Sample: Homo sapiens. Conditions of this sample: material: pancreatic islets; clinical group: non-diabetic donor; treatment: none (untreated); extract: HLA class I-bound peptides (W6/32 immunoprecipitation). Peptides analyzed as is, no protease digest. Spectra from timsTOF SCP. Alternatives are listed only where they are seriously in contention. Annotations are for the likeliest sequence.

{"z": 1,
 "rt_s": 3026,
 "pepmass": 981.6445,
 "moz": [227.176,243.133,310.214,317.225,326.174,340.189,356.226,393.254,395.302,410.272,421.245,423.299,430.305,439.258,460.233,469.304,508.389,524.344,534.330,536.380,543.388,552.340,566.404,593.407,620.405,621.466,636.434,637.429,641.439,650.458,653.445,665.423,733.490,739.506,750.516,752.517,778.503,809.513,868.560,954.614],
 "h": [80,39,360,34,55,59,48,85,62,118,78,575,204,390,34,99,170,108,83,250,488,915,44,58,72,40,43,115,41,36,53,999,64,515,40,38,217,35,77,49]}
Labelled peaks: 317.23 = y_3 +LGK, 430.31 = y_4 +L, 543.39 = y_5 +L, 739.51 = y_7 +PV, 868.56 = y_8 +E, 243.13 = b_2 +LE, 340.19 = b_3 +P, 439.26 = b_4 +V, 552.34 = b_5 +L, 665.42 = b_6 +L, 778.50 = b_7 +L, 421.25 = b_4-H2O, 534.33 = b_5-H2O, 524.34 = a_5, 637.43 = a_6, 750.52 = a_7, 227.18 = internal LL, 310.21 = internal PVL, 326.17 = internal EPV, 423.30 = internal PVLL, 536.38 = internal PVLLL, 593.41 = internal PVLLLG
ID: LEPVLLLGK
Estimated probability: 0.99
PTMs: none | Precursor mass error: +10.4 ppm | Explained intensity: 84% | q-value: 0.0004